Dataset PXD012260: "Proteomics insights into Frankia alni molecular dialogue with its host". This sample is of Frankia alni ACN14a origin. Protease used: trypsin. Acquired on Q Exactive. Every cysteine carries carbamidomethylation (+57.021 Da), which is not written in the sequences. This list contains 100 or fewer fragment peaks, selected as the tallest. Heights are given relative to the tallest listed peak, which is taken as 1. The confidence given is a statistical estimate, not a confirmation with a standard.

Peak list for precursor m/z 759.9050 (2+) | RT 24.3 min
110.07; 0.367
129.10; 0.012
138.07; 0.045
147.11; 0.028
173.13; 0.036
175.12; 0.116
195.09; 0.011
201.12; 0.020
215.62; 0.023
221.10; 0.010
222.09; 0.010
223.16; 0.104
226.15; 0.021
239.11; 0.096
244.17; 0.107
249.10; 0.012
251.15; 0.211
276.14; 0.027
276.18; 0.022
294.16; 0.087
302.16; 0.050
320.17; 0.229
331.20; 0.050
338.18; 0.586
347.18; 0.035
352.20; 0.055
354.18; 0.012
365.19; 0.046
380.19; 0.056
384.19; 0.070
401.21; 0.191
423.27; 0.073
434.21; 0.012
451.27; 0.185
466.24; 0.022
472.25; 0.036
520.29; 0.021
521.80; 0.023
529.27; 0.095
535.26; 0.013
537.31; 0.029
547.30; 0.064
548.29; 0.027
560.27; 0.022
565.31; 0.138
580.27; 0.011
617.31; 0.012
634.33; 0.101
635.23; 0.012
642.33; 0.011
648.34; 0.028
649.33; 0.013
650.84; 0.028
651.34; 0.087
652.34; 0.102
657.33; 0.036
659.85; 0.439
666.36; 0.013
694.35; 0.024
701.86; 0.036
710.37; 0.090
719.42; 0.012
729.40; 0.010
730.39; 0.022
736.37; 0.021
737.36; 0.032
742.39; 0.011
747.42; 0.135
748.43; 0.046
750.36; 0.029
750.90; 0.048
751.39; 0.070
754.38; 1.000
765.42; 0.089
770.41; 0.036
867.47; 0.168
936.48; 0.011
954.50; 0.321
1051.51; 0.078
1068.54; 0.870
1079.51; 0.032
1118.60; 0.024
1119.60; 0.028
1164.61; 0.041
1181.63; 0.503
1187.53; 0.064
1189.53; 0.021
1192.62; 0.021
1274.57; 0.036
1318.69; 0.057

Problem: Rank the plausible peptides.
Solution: VTHLNSLPQGAPER - very high

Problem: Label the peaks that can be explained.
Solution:
- y1 +R, 175.12
- y3 +PE, 401.21
- y4 +A, 472.25
- y5 +G, 529.27
- y6 +Q, 657.33
- y7 +P, 754.38
- y8 +L, 867.47
- y9 +S, 954.50
- y10 +N, 1068.54
- y11 +L, 1181.63
- y12 +H, 1318.69
- y12^2, 659.85
- y13^2 +T, 710.37
- b2 +VT, 201.12
- b3 +H, 338.18
- b4 +L, 451.27
- b5 +N, 565.31
- b6 +S, 652.34
- b7 +L, 765.42
- b11, 1118.60
- y3-NH3, 384.19
- y7-H2O, 736.37
- y7-NH3, 737.36
- y9-H2O, 936.48
- y10-NH3, 1051.51
- y11-NH3, 1164.61
- y12-H2O^2, 650.84
- y12-NH3^2, 651.34
- y13-NH3^2, 701.86
- b3-H2O, 320.17
- b5-H2O, 547.30
- b6-H2O, 634.33
- b7-H2O, 747.42
- a2, 173.13
- a4, 423.27
- a5, 537.31
- precursor-H2O^2, 750.90
- precursor-NH3^2, 751.39
- int TH-H2O, 221.10
- int HL-CO, 223.16
- int TH, 239.11
- int HL, 251.15
- int THL, 352.20
- int PQGA, 354.18
- int HLN, 365.19
- int THLN, 466.24
- int PQGAPE, 580.27
- imm. H, 110.07
- b11 isotope, 1119.60

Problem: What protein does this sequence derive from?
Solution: Succinate dehydrogenase iron-sulfur protein (sdhB, Q0RE26), residues 182 to 195.

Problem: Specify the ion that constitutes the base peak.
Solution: m/z 754.38 is assigned as y7, that is, the last 7 residues (PQGAPER), charge 1+.